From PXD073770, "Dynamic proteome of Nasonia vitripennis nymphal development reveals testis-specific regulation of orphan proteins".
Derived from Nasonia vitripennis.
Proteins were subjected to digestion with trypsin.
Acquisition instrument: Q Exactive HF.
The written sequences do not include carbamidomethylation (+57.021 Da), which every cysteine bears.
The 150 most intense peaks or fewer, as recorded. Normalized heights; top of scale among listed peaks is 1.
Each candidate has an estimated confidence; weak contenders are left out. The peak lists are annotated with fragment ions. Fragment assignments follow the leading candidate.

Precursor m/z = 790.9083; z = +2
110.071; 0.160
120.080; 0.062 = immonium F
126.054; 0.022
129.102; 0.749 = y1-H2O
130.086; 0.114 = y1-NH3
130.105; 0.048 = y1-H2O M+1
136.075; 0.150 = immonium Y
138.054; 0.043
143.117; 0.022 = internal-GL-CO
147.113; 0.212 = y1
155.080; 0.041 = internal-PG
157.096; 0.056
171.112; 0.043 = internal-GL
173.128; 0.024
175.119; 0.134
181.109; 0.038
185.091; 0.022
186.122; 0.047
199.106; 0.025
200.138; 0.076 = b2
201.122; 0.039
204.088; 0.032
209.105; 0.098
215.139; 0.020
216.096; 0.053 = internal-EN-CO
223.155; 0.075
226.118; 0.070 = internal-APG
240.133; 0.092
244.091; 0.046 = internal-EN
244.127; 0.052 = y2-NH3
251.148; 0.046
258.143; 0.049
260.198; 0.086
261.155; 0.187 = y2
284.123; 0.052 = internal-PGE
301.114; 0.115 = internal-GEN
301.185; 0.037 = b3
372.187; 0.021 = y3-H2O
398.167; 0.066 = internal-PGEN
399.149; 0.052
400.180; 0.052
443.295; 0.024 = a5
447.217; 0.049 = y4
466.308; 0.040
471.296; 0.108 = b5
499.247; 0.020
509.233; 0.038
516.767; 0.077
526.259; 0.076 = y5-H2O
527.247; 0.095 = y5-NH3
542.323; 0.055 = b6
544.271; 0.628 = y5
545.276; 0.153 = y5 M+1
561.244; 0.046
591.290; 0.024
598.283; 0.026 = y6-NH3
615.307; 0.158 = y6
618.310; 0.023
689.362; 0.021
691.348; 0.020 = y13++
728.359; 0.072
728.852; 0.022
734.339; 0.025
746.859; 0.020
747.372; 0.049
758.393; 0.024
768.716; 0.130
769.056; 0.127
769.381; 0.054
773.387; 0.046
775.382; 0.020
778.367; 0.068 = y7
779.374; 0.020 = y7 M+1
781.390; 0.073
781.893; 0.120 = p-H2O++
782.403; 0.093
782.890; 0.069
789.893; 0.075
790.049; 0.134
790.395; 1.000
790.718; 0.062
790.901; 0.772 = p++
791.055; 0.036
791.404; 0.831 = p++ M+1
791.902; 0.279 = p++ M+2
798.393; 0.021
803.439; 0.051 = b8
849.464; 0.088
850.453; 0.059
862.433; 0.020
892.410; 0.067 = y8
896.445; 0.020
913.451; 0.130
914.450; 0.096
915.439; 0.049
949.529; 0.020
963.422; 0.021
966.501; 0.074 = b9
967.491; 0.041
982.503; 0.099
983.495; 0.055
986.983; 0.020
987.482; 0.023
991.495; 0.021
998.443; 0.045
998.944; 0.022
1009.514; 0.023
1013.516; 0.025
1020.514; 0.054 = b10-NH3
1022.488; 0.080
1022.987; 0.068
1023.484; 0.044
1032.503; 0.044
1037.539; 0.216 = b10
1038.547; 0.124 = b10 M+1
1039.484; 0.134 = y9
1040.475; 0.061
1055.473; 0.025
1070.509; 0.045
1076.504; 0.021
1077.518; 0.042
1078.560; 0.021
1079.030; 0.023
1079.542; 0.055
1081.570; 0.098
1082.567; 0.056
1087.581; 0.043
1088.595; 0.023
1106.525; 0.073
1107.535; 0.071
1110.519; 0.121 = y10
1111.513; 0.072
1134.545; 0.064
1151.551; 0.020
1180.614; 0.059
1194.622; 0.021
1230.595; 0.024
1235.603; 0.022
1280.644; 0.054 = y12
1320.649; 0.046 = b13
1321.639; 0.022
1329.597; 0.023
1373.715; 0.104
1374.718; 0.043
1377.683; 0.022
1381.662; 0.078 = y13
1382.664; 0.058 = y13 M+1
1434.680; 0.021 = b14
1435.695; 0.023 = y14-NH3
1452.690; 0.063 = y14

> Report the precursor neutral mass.
1579.802 Da, where the mass equals 2 times (m/z − 1.00728).

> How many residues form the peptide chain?
Number of residues: 15.

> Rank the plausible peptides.
KATGLAFNYAPGENK [very strong]

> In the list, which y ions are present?
y1, y2, y4, y5, y6, y7, y8, y9, y10, y12, y13 and y14.

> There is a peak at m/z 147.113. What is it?
The peak at m/z 147.113 comes from y1, that is, the last residue (K), charge 1+.

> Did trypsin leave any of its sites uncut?
The sequence shows 1: after K1.